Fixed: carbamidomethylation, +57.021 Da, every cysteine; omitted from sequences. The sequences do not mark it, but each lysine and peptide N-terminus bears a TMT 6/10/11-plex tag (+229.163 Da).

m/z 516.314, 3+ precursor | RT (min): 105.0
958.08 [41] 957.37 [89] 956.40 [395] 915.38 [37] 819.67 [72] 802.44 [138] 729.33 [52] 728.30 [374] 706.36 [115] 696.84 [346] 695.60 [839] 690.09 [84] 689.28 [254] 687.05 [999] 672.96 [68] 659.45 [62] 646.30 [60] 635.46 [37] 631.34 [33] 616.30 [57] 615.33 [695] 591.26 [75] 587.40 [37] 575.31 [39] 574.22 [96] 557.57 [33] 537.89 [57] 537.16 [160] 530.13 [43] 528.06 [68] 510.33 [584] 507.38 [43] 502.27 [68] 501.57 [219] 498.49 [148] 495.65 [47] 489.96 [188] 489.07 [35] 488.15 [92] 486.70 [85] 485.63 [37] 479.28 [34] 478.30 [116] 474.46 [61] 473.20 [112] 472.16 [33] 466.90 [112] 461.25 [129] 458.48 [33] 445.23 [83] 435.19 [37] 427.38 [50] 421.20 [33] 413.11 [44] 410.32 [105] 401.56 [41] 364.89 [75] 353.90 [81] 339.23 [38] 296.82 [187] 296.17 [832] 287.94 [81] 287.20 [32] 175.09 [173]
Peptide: GGTAVILDIFRR (confidence 99%)
Modifications: only the fixed ones
Chemical formula: C67[13C]4H120N19[15N]O18
Calculated monoisotopic mass: 1545.9194 Da
Share of listed intensity explained: 61%
Bond coverage: 8 of 11
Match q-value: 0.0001
Source protein: N-terminal EF-hand calcium-binding protein 2 (Necab2, Q91ZP9)
Residues: 63-74
Observed mass: 1545.920 Da
Identified fragments:
687.05  b11++
296.17  y4++
615.33  b5
510.33  parent-H2O+++
956.40  b8
728.30  b6
689.28  y5-NH3
175.09  y1
802.44  y6-NH3
461.25  y3-NH3
478.30  y3
706.36  y5
466.90  y7++
410.32  y6++
574.22  y4-NH3
957.37  b8 isotope
690.09  y5-NH3 isotope
445.23  b3
353.90  y5++
364.89  b6++
591.26  y4
616.30  b5 isotope
729.33  b6 isotope
575.31  y4-NH3 isotope
479.28  y3 isotope
287.20  b1

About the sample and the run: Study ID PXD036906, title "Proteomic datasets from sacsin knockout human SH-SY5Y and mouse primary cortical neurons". The sample originates from Mus musculus. Digest: trypsin. Dissociation method: CID. Fragment tolerance: 0.5 m/z.